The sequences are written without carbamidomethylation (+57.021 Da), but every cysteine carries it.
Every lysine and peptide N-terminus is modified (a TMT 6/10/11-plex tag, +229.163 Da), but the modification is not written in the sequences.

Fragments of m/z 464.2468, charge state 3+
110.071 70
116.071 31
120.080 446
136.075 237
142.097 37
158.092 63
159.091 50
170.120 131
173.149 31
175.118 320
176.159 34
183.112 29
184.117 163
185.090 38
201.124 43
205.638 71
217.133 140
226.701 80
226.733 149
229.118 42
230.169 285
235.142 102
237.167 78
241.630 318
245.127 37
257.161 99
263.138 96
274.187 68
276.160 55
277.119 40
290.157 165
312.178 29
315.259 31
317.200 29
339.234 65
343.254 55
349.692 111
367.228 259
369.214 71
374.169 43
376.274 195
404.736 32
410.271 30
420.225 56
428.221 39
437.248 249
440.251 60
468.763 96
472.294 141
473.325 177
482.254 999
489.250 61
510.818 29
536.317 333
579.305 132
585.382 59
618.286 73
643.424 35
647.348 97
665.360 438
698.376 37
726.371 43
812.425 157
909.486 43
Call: HDPFEVYVR
Reliability: secure
Next best: none close
Backbone bonds with an ion: 8 of 8
Residues whose order the peaks leave open: none
Ions assigned:
ion	m/z
imm. H	110.071
imm. F	120.080
imm. Y	136.075
y1-NH3	158.092
y1	175.118
b1++	184.117
int(EV-CO)	201.124
int(PF-CO)	217.133
int(EV)	229.118
cleaved tag	230.169
int(VY-CO)	235.142
b2++	241.630
int(PF)	245.127
y2-NH3	257.161
int(VY)	263.138
y2	274.187
int(FE)	277.119
b3++	290.157
a1	339.234
b1	367.228
int(PFE)	374.169
y3-NH3	420.225
y3	437.248
b2	482.254
y4	536.317
b3	579.305
y5-H2O	647.348
y5	665.360
a4	698.376
b4	726.371
y6	812.425
y7	909.486

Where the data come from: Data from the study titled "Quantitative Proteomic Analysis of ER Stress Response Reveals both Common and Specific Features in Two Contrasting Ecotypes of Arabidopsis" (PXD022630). The sample material stems from Arabidopsis thaliana. Recorded for this sample: material: whole seedlings. Proteolytic enzyme: trypsin. Instrument used: Q Exactive. Fragmentation used: HCD.